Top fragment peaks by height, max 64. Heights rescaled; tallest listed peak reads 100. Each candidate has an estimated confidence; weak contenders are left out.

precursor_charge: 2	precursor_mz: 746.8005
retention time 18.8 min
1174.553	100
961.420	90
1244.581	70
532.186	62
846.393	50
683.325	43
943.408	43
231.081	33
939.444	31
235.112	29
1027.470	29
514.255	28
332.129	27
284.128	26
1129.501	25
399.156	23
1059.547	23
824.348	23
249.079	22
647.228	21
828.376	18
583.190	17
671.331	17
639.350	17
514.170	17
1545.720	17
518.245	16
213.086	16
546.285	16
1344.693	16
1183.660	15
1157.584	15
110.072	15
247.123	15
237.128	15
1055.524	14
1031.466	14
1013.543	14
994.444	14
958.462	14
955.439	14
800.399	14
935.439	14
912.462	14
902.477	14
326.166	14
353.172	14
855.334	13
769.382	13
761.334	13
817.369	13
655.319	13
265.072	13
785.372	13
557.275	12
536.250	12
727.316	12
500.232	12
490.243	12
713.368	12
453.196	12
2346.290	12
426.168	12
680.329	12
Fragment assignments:
m/z 110.07: imm. H
m/z 249.08: y2
m/z 284.13: int DPA
m/z 399.16: int DPAD
m/z 518.25: b5-18
m/z 532.19: y5
m/z 536.25: b5
m/z 647.23: y6
m/z 683.33: b6
m/z 828.38: b7-18
m/z 846.39: b7
m/z 943.41: b8-18
m/z 961.42: b8
m/z 1129.50: b10
Proposed sequence: HPDSVFYDPADDD
Probability: 90%
Modified residues: none
Molecular formula: C65H85N15O26
Calculated mass: 1491.5790 Da
Error: +5.0 ppm
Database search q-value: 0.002
Protein's organism: Homo sapiens
Neutral mass: 1491.586 Da
Order not fixed by the main ion series: H1-V5, P9-A10

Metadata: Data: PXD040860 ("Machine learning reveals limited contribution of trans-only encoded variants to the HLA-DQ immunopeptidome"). Taxon: Homo sapiens. Sample details: run type: fraction series; strain: IHW09023; material: HLA-homozygous B lymphoblastoid cells; medium: RPMI with 15% fetal bovine serum and sodium pyruvate; extract: HLA-DQ-bound peptides (SPVL3 antibody affinity eluate); fraction: RP-HPLC fraction 20. Digestion: none; peptides measured without protease treatment. Which instrument? TripleTOF 5600.